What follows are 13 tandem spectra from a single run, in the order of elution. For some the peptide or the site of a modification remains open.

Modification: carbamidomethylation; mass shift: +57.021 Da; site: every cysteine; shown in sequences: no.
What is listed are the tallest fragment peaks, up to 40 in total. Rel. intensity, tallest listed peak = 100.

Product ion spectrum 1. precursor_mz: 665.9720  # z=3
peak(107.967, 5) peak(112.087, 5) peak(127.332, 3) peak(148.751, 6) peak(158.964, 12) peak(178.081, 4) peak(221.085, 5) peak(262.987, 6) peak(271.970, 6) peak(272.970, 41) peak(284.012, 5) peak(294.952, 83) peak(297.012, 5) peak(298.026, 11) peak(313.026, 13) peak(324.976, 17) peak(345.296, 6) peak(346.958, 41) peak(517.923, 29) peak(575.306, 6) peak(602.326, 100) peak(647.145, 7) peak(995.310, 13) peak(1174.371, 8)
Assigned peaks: none made
Suggested sequence: none found
Precursor neutral mass: 1994.894 Da

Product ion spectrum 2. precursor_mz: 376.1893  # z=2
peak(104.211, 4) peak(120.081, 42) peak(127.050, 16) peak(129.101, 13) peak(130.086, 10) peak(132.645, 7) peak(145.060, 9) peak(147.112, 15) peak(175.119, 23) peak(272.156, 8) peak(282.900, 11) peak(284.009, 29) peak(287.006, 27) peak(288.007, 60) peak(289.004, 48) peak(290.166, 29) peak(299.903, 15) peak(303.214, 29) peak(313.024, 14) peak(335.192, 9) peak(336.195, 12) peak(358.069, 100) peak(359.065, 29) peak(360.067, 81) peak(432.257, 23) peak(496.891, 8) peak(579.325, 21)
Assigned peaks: none made
Suggested sequence: unknown
Precursor neutral mass: 750.364 Da

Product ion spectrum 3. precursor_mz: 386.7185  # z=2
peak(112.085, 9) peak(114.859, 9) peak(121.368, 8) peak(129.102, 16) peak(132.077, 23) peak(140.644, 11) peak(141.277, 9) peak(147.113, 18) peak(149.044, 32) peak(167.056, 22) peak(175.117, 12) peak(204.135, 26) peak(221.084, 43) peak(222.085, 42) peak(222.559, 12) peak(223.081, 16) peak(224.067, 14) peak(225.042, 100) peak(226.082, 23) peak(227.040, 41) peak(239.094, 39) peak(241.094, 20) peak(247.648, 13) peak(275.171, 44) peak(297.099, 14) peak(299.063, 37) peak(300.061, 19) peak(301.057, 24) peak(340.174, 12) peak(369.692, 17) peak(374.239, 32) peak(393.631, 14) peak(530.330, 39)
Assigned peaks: 147.113: y1, 204.135: y2, 275.171: y3, 374.239: y4, 530.330: y6, 129.102: y1-H2O, 226.082: b2-NH3
Suggested sequence: NQGVVAGK (95%)
Molecular formula: C32H57N11O11; Intensity explained: 25%; Precursor neutral mass: 771.422 Da

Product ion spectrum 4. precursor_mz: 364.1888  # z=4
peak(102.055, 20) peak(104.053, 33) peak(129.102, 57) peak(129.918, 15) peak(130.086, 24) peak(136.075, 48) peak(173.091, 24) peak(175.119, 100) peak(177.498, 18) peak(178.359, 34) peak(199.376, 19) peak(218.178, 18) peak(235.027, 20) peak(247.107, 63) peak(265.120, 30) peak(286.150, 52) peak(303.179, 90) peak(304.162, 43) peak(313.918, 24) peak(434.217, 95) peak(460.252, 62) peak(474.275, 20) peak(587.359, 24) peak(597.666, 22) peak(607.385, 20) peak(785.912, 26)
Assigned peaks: none made
Suggested sequence: unassigned
Precursor neutral mass: 1452.726 Da

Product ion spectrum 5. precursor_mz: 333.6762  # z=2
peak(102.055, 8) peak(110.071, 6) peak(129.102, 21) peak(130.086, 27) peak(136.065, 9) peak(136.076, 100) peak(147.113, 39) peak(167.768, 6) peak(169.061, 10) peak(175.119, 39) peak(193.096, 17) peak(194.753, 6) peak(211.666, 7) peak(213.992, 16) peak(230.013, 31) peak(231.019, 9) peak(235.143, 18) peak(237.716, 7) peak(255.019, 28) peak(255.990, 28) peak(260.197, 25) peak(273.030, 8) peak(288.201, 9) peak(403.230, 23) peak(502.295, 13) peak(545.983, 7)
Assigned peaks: none made
Suggested sequence: no peptide assigned
Precursor neutral mass: 665.338 Da

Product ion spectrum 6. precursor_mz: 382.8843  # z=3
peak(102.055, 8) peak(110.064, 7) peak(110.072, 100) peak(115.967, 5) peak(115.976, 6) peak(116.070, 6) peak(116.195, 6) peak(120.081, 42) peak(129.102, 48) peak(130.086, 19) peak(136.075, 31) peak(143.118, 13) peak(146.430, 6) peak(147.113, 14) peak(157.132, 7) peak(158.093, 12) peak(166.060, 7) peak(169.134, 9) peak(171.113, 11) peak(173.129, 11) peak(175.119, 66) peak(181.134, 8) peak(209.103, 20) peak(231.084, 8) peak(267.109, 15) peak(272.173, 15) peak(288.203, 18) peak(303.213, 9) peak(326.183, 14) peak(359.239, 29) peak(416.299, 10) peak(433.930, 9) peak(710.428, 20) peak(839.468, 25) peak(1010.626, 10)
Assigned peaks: 175.119: y1, 288.203: y2, 359.239: y3, 710.428: y6, 839.468: y7, 326.183: y8+++, 171.113: b2, 158.093: y1-NH3, 143.118: a2, 209.103: internal-AH, 267.109: internal-HE, 102.055: immonium E, 110.072: immonium H
Suggested sequence: VAHETLHALR (95%)
Molecular formula: C50H83N17O14; Intensity explained: 55%; Precursor neutral mass: 1145.631 Da

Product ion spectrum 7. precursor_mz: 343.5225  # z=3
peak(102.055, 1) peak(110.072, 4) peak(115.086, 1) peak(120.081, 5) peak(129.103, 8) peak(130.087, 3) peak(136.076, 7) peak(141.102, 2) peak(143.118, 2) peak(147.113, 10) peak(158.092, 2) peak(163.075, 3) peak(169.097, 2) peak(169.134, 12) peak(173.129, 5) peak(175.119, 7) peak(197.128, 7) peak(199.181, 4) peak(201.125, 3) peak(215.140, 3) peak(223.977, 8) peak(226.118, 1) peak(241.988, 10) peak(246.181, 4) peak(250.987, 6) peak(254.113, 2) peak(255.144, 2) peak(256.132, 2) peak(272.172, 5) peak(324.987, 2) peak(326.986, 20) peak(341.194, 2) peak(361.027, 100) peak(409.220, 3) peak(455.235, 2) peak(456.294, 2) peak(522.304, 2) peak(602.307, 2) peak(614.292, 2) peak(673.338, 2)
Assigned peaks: 147.113: y1, 341.194: y3, 455.235: y4, 602.307: y5, 673.338: y6, 129.103: y1-H2O, 130.087: y1-NH3, 199.181: a2, 102.055: immonium E, 110.072: immonium H, 120.081: immonium F
Suggested sequence: IIEAFNHGK (85%)
Molecular formula: C47H73N13O13; Intensity explained: 16%; Precursor neutral mass: 1027.546 Da

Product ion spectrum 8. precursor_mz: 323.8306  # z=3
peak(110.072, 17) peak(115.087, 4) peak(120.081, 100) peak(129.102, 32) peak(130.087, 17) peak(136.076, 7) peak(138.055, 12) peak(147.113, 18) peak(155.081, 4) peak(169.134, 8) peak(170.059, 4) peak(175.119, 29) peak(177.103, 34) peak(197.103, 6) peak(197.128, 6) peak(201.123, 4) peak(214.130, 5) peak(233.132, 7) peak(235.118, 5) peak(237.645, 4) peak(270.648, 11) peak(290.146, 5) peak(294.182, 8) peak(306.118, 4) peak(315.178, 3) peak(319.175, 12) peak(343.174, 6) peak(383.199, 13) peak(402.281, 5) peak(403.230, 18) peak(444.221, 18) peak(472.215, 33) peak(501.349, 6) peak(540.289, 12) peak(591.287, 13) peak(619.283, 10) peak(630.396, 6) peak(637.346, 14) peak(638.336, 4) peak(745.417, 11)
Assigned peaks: none made
Suggested sequence: no reliable match
Precursor neutral mass: 968.470 Da

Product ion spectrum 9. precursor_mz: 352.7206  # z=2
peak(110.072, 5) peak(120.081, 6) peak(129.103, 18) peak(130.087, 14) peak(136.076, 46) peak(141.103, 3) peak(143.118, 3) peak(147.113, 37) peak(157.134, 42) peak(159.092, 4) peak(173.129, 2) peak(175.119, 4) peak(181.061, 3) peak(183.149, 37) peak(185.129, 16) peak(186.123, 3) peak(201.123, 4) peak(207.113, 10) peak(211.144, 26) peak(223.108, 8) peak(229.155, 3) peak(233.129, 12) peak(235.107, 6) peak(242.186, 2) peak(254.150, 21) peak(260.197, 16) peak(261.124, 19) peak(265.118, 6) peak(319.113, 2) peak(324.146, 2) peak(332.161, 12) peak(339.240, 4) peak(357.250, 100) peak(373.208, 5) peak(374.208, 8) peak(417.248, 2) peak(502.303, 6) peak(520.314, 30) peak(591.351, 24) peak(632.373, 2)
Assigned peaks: none made
Suggested sequence: not identified
Precursor neutral mass: 703.427 Da

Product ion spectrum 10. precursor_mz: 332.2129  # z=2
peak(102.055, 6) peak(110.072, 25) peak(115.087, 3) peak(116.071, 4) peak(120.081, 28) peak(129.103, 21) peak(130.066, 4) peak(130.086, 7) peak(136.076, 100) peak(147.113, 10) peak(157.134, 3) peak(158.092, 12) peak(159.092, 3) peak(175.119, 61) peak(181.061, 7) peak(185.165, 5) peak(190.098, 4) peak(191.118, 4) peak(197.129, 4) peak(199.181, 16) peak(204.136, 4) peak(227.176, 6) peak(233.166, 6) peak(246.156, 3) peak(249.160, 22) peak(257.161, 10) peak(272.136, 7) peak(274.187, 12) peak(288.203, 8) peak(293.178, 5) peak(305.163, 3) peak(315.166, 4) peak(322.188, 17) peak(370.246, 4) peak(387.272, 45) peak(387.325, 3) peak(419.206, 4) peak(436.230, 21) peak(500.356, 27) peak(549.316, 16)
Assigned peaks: none made
Suggested sequence: not identified
Precursor neutral mass: 662.411 Da

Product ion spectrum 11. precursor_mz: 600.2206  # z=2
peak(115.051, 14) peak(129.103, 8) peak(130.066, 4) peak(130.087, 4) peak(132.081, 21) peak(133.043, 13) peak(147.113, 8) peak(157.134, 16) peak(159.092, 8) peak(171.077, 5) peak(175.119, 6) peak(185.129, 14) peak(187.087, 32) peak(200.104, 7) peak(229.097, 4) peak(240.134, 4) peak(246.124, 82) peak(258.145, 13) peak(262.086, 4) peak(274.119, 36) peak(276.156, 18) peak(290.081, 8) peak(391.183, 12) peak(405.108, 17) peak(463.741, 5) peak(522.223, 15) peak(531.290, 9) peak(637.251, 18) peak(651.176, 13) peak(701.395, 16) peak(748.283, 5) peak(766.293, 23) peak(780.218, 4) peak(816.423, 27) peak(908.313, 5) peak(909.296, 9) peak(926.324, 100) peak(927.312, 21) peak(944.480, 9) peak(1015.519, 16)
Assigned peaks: 147.113: y1, 276.156: y2, 391.183: y3, 522.223: y4, 637.251: y5, 766.293: y6, 926.324: y7, 274.119: b2, 129.103: y1-H2O, 130.087: y1-NH3, 258.145: y2-H2O, 748.283: y6-H2O, 908.313: y7-H2O, 909.296: y7-NH3, 246.124: a2, 262.086: internal-CE-CO, 290.081: internal-CE, 405.108: internal-CED, 133.043: immonium C(cam), 159.092: immonium W
Suggested sequence: SWCEDMDEK (99%)
Molecular formula: C48H70N12O20S2; Intensity explained: 62%; Precursor neutral mass: 1198.427 Da
Further peaks fit a co-eluting peptide: ALAQDGIEQVR, charge 2, m/z 600.32; its peaks: 175.119: y1, 185.129: b2, 531.290: y4, 701.395: y6, 816.423: y7, 944.480: y8, 1015.519: y9

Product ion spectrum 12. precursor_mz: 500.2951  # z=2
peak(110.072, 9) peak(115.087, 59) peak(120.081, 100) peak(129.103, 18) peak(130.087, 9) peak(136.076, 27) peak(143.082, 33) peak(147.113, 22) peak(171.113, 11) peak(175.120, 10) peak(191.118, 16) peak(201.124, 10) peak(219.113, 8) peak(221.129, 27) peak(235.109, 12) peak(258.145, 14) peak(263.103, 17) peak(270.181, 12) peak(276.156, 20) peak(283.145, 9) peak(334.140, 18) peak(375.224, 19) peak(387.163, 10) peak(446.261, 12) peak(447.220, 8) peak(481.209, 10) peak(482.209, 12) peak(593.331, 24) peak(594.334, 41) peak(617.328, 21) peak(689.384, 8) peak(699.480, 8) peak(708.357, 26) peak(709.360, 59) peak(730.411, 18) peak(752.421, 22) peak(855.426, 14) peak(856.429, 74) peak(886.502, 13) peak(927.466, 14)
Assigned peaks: 147.113: y1, 730.411: y7, 886.502: y9, 171.113: b2, 270.181: b3, 129.103: y1-H2O, 130.087: y1-NH3
Suggested sequence: IGVNATSLPK (70%)
Precursor neutral mass: 998.576 Da
Further peaks fit a co-eluting peptide: AAFDFAVEK, charge 2, m/z 499.25; its peaks: 143.082: b2, 276.156: y2, 375.224: y3, 446.261: y4, 593.331: y5, 708.357: y6, 855.426: y7

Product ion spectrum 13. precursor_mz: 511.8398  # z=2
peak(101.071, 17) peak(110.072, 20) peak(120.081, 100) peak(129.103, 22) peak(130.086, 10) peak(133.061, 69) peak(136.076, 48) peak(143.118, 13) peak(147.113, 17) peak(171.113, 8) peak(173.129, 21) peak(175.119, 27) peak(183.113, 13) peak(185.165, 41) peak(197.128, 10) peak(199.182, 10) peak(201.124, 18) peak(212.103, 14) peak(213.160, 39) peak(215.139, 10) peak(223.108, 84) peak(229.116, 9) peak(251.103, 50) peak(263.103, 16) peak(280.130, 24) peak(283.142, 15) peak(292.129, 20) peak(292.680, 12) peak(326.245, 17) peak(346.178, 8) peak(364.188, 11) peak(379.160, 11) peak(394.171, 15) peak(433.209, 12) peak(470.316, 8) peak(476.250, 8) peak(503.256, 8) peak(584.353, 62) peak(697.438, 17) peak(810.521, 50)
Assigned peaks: 175.119: y1, 584.353: y5, 292.680: y5++, 697.438: y6, 810.521: y7, 213.160: b2, 326.245: b3, 185.165: a2, 101.071: immonium Q
Suggested sequence: LVIIPQALR (75%)
Precursor neutral mass: 1021.665 Da

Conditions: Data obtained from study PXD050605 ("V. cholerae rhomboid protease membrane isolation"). The sample was prepared from Vibrio cholerae O1 biovar El Tor str. N16961. Cells lysed by French Press, membranes pelleted by ultracentrifugation, SDS-PAGE gel cut into 10 bands, in-gel trypsin digestion, nanoLC-MS/MS on Orbitrap Fusion Lumos, data-dependent acquisition. Conditions of this sample: strain: N16961; material: membrane fraction; fraction: gel band 10. Protease for the digest: trypsin. The instrument was Orbitrap Fusion Lumos.